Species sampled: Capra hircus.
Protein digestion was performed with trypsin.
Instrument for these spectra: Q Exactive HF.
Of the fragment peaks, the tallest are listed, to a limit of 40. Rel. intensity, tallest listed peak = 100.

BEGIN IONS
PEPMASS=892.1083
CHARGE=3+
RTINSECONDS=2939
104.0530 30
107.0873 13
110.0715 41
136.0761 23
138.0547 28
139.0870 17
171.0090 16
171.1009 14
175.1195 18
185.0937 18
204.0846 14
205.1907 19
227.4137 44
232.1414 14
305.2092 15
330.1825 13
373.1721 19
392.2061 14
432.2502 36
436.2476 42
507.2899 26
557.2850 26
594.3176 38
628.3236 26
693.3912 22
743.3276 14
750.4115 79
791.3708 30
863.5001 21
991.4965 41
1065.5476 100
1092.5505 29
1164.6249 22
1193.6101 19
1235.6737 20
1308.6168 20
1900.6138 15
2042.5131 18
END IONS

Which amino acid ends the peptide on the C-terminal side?
R (arginine).

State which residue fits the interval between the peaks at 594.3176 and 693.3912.
A residue mass of 99.0684, that of valine (V), matches the observed gap of 99.0736.

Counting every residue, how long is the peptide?
23 residues long.

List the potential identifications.
[+304.2054]-MASVGLSDVAMDTTVTYATSHGR (99%)

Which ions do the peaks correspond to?
b8 (1065.55); b5 (750.41); b1 (436.25); immonium H (110.07); y9 (991.50); b3 (594.32); immonium M (104.05); y7 (791.37); y10 (1092.55); b2 (507.29); y6 (628.32); y5 (557.29); immonium Y (136.08); b9 (1164.62); b4 (693.39); b6 (863.50); y12 (1308.62); b10 (1235.67); int(GLSD) (373.17); y11 (1193.61); y1 (175.12); y2 (232.14)

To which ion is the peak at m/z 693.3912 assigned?
m/z 693.3912 represents b4, namely the first 4 residues (MASV), charge 1+.

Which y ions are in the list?
y1, y2, y5, y6, y7, y9, y10, y11 and y12.